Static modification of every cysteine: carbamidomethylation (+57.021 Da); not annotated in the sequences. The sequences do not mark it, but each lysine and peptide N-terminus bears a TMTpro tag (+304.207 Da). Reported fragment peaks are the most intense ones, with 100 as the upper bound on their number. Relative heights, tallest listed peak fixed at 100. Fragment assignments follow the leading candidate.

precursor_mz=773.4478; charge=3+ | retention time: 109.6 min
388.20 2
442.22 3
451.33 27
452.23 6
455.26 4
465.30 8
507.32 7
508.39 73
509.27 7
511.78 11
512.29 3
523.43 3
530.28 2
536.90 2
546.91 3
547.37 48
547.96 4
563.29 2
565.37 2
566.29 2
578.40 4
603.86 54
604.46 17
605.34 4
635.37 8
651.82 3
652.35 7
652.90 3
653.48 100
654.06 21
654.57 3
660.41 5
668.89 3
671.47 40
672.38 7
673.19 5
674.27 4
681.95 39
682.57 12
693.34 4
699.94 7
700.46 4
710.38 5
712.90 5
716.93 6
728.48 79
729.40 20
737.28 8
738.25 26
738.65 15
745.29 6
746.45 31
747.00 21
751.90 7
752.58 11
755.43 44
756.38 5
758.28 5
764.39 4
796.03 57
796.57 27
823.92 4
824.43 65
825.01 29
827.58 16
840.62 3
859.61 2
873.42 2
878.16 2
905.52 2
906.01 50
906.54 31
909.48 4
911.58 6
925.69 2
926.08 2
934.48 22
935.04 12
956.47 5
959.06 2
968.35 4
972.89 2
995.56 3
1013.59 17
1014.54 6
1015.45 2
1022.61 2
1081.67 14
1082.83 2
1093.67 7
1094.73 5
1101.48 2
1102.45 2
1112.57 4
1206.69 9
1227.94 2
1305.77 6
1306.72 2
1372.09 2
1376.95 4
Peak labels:
  451.33 y1
  508.39 y2
  671.47 y3
  728.48 y4
  827.58 y5
  1013.59 y7
  652.35 b3
  909.48 b6
  1022.61 b7
  1093.67 b8
  547.37 b8^2
  1206.69 b9
  603.86 b9^2
  1305.77 b10
  681.95 b11^2
  746.45 b12^2
  796.03 b13^2
  824.43 b14^2
  906.01 b15^2
  934.48 b16^2
  995.56 y7-H2O
  653.48 b10^2 or y3-H2O
  452.23 y1+i
  509.27 y2+i
  672.38 y3+i
  729.40 y4+i
  1014.54 y7+i
  1094.73 b8+i
  1306.72 b10+i
Match: AIYDAALALVGEVGYGK
Match confidence: 99%
Elemental formula: C95[13C]14H174N20[15N]4O30
Monoisotopic mass: 2317.3179 Da
Precursor mass error: +1.6 ppm
Backbone bonds with an ion: 12 of 16
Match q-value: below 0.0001
Protein match: Transcriptional regulator, TetR family (KY5_2280c, A0A291Q6X3)
Position in protein: 19-35
Species: Streptomyces formicae
Measured neutral mass: 2317.322 Da

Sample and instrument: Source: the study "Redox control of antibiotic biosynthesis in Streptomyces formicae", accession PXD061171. This one is from Streptomyces formicae. Conditions of this sample: material: whole-cell biomass; medium: SFM agar; time: 5 days growth. The digestion used trypsin. Instrument = Orbitrap Eclipse; fragmentation = CID. Low-resolution MS/MS; allow 0.5 m/z on fragment masses.